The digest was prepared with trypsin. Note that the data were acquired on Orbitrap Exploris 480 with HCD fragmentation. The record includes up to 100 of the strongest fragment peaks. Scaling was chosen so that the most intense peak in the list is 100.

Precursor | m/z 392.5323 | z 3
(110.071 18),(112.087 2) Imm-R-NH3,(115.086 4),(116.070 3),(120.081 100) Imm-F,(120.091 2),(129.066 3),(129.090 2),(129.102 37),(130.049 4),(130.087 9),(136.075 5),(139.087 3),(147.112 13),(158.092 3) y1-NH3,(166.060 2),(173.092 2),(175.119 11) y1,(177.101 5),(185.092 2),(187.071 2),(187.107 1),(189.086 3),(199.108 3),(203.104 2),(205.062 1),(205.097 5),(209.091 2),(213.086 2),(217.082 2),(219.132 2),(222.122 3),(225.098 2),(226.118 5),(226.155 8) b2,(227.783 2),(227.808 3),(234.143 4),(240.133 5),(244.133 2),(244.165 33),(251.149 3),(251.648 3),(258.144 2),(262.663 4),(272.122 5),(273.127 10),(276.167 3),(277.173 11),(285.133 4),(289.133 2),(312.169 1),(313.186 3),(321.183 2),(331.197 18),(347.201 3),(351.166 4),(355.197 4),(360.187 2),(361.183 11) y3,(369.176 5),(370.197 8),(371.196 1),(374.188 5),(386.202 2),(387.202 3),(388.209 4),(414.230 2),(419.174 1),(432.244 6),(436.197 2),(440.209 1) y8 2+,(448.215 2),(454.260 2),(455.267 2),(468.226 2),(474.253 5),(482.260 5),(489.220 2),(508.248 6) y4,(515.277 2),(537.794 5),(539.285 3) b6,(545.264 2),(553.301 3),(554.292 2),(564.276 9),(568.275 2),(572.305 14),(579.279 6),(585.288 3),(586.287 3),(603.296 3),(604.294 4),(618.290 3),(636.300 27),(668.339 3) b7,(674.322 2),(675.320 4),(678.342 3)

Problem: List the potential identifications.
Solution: KPAQGGEFGER
Posterior probability: 90%

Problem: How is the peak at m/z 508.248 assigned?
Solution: Assignment for m/z 508.248: y4, i.e. the last 4 residues (FGER), charge 1+.

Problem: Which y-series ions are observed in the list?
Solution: y1, y3, y4 and y8.

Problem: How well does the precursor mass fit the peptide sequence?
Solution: Error +1.7 ppm vs. calculated m/z 392.5316.